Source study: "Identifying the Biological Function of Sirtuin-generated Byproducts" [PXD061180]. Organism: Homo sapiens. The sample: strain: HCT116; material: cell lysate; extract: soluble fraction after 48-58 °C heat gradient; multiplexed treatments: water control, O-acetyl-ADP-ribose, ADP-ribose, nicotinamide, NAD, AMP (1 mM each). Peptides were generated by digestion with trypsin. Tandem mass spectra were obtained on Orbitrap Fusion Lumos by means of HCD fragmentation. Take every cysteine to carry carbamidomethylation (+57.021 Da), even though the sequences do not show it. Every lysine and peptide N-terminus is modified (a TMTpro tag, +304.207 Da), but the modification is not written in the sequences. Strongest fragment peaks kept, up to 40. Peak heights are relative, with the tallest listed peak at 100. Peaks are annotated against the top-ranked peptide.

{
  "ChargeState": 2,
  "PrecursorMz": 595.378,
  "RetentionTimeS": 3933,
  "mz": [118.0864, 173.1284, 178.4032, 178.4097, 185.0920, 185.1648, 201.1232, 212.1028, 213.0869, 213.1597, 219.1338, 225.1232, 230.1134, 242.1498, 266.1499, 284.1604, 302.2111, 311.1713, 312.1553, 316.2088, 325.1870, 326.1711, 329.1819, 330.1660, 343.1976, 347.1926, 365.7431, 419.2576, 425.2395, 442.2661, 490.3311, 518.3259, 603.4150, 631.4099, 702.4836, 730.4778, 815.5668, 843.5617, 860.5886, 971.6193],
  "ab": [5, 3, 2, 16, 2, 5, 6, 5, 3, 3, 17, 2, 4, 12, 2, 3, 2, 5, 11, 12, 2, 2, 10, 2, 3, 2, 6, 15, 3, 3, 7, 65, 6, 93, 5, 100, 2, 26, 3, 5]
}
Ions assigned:
ion	m/z
y1	118.0864
int VI-CO	185.1648
y2-H2O	201.1232
int QT-H2O	212.1028
int VI	213.1597
y2	219.1338
int QT	230.1134
int LQ	242.1498
int LQT-H2O	325.1870
y3-H2O	329.1819
y3-NH3	330.1660
int LQT	343.1976
y3	347.1926
b1	419.2576
y4-H2O	442.2661
a2	490.3311
b2	518.3259
a3	603.4150
b3	631.4099
a4	702.4836
b4	730.4778
a5	815.5668
b5	843.5617
b6	971.6193
Assignment: NVIVLQTV
Confidence in the match: 99%
PTMs: only the fixed ones
Molecular formula: C48[13C]7H97N11[15N]2O15
Calculated monoisotopic mass: 1188.7403 Da
Share of listed intensity explained: 84%
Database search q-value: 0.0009
From protein: Exosome complex exonuclease RRP44 (DIS3, Q9Y2L1)
Measured neutral mass: 1188.741 Da
Specificity: one end was not made by the enzyme
Stretches of unproven order: none